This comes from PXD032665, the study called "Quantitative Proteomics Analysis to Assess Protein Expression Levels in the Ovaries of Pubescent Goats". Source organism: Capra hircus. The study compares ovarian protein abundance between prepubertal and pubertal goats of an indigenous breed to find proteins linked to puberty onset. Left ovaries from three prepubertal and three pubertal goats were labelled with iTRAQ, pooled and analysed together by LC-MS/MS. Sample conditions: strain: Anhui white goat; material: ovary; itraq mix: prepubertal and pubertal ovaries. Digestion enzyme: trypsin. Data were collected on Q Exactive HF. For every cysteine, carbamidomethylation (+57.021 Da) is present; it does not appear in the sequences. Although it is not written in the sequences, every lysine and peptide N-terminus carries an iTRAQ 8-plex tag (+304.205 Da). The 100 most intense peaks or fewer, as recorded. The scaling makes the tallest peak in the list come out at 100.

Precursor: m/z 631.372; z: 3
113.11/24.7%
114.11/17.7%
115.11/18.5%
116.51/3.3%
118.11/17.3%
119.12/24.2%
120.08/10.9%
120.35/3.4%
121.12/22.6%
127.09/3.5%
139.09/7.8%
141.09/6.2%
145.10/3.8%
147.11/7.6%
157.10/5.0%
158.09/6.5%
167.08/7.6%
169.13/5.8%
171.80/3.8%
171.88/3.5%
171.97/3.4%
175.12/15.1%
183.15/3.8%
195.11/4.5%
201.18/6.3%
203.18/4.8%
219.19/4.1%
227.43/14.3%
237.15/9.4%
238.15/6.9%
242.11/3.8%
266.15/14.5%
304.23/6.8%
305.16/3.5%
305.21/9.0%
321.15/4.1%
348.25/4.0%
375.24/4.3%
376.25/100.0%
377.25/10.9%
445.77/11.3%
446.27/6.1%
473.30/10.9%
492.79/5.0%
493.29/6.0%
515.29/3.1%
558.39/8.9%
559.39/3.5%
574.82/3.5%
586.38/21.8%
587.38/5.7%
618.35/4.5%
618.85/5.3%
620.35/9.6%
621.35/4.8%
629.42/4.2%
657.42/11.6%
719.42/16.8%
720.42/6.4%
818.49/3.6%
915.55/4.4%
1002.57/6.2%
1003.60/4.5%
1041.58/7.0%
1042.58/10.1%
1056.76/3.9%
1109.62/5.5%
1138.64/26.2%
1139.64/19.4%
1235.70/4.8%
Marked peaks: tag reporter at 113.11; tag reporter at 114.11; tag reporter at 115.11; tag reporter at 118.11; tag reporter at 119.12; tag reporter at 121.12; int S[-18.0106]P-28 at 139.09; y1-17 at 158.09; int S[-18.0106]P at 167.08; y1 at 175.12; int PP at 195.11; int APP at 266.15; y2-17 at 305.16; cleaved tag at 305.21; int PPGS[-18.0106] at 321.15; a1 at 348.25; b1 at 376.25; b1 isotope at 377.25; b2 at 473.30; y9^2+ at 492.79; y9^2+ isotope at 493.29; a3 at 558.39; a3 isotope at 559.39; b3 at 586.38; b3 isotope at 587.38; y12^2+ at 618.35; y12^2+ isotope at 618.85; y5 at 620.35; y5 isotope at 621.35; a4 at 629.42; b4 at 657.42; y6 at 719.42; y6 isotope at 720.42; y7 at 818.49; y8 at 915.55; y10 at 1041.58; y11 at 1138.64; y11 isotope at 1139.64; y12 at 1235.70
Match: APLAPPGS[-18.0106]PVVNALFR
Conf.: about even
Other candidates: none in contention
Precursor neutral mass: 1891.094 Da